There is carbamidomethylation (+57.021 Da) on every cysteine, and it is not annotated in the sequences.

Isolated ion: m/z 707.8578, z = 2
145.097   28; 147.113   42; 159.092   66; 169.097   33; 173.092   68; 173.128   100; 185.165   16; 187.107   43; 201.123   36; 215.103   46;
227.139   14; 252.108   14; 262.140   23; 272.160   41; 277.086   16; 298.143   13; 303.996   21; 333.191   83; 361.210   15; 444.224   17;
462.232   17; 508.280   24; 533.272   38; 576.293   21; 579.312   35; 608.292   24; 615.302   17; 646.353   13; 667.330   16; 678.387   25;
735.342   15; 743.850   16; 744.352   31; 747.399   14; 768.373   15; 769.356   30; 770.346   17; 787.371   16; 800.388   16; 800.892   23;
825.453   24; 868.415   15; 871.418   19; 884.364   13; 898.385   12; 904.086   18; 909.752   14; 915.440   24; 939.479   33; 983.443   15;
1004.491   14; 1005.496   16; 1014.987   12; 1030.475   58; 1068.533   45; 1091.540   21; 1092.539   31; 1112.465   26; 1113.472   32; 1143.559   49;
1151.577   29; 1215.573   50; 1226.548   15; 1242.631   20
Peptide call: TAVLDFTEDYLK
Confidence: 99%
Modified residues: none
Elemental formula: C65H99N13O22
Matched intensity: 20%
From protein: Syntaxin 18 (STX18, A0AAA9SDT0)
Protein's organism: Bos taurus
Measured neutral mass: 1413.701 Da
Residues whose order the peaks leave open: T1-A2, E8-L11
Fragment ions:
  173.092 b2
  1030.475 y8
  1143.559 y9
  147.113 y1
  272.160 b3
  145.097 a2
  915.440 y7
  1242.631 y10
  667.330 y5
  768.373 y6
Likely interfering peptide: TVM[Oxidation]ENFVAFVDK [z=2] - b2 201.123, y2 262.140, y3 361.210, y4 508.280, y5 579.312, y6 678.387, y7 825.453, y9 1068.533, y10 1215.573

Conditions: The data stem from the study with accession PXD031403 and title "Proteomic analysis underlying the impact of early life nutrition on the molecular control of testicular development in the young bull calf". The analysed material came from Bos taurus. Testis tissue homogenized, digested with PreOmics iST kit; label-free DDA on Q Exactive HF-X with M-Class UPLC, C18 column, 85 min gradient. Conditions of this sample: material: testes parenchyma. Protein cleavage by trypsin. MS2 fragmentation method: HCD.